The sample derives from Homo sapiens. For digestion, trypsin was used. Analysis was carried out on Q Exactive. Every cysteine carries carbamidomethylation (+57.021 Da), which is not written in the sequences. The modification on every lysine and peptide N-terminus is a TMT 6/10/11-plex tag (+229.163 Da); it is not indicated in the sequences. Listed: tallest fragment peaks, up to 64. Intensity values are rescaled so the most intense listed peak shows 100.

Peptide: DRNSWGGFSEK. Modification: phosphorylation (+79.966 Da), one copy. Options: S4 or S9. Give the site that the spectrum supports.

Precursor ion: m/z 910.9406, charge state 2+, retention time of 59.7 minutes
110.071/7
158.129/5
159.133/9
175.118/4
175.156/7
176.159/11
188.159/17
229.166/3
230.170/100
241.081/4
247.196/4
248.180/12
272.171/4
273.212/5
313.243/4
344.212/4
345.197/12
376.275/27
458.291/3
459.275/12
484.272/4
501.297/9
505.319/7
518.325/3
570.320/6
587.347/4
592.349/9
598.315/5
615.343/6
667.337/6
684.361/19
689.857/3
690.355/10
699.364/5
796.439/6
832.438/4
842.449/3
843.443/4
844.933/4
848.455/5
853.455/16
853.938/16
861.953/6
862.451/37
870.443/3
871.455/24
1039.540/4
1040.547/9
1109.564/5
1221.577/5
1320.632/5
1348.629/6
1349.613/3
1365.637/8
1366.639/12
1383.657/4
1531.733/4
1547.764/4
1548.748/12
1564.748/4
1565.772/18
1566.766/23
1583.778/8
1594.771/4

So it is S4: DRNS[+79.9663]WGGFSEK. y3 at 592.349, y5 at 796.439 and y6 at 853.455: consistent with S4, not with S9.

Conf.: 0.99
Peak labels: y1 (376.275), y2 (505.319), y3 (592.349), y5 (796.439), y6 (853.455), y7 (1039.540), b1 (345.197), b2 (501.297), b3 (615.343), y10-H3PO4^2 (689.857), b2-NH3 (484.272), b3-NH3 (598.315), b4-H3PO4 (684.361), b5-H3PO4 (870.443), a3 (587.347), parent-H3PO4^2 (861.953), cleaved tag (230.170)